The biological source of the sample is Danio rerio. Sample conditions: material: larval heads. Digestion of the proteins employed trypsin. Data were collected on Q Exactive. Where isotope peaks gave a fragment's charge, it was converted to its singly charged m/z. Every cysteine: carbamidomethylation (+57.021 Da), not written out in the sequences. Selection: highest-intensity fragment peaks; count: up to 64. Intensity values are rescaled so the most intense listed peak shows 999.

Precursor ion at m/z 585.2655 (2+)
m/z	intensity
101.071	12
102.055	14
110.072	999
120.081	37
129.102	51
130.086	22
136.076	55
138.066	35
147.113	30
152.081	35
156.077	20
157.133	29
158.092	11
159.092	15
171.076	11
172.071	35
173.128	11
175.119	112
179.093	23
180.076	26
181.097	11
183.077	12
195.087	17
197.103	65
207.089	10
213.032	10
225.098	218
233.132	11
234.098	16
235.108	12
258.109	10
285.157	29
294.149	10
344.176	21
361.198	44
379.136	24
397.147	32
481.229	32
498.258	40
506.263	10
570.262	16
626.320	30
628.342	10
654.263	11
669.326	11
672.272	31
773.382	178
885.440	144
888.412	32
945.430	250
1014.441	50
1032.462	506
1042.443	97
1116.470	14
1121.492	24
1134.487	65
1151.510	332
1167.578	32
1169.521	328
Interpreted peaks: 175.119 -> y1 +R, 361.198 -> y2 +W, 498.258 -> y3 +H, 626.320 -> y4 +Q, 773.382 -> y5 +F, 888.412 -> y6 +D, 945.430 -> y7 +G, 1032.462 -> y8 +S, 225.098 -> b2 +HS, 397.147 -> b4 +GD, 672.272 -> b6 +FQ, 158.092 -> y1-NH3, 481.229 -> y3-NH3, 207.089 -> b2-H2O, 379.136 -> b4-H2O, 654.263 -> b6-H2O, 197.103 -> a2, 1169.521 -> precursor, 101.071 -> imm Q, 110.072 -> imm H, 120.081 -> imm F, 159.092 -> imm W
Potential peptides:
#1 HSGDFQHWR (99%)
Monoisotopic mass: 1168.5162 Da; Intensity explained: 69%; Backbone bonds with an ion: 8 of 8; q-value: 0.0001; Protein: Crystallin, beta A1, like 1 (cryba1l1, A0A8M1N5I8); Residues: 181-189; Taxon: Danio rerio; Measured neutral mass: 1168.516 Da; Order taken from the database: none